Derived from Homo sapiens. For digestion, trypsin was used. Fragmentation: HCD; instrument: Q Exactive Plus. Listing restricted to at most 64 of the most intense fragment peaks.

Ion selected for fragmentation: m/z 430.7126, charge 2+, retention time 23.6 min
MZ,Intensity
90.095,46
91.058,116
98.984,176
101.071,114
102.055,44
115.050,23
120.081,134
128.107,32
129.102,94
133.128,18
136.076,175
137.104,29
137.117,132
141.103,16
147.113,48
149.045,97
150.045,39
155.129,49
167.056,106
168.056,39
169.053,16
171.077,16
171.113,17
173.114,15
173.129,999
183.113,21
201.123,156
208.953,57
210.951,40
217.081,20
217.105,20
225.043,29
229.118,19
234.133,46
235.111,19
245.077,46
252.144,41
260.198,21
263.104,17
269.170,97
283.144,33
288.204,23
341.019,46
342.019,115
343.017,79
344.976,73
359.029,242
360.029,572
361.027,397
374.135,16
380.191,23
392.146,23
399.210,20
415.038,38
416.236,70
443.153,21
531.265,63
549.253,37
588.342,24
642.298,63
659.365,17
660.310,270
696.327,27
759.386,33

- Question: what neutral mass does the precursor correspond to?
  Result 859.411 Da; calc: (m/z − 1.00728) × 2.

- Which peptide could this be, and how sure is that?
  TVEDFNK[Label:13C(6)15N(2)]
Chance of being right: 90%

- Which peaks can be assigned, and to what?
  - E immonium, 102.055
- F immonium, 120.081
- y1-H2O, 137.117
- y1, 155.129
- a2, 173.129
- b2-H2O, 183.113
- b2, 201.123
- y2-NH3, 252.144
- y2, 269.170
- internal EDF-H2O, 374.135
- y6²⁺, 380.191
- internal EDF, 392.146
- y3-NH3, 399.210
- y3, 416.236
- y4, 531.265
- y5-H2O, 642.298
- y5, 660.310
- y6, 759.386

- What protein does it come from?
  PHD finger protein 13 (PHF13, Q86YI8), residues 24 to 30.

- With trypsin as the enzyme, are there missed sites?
  No missed cleavages.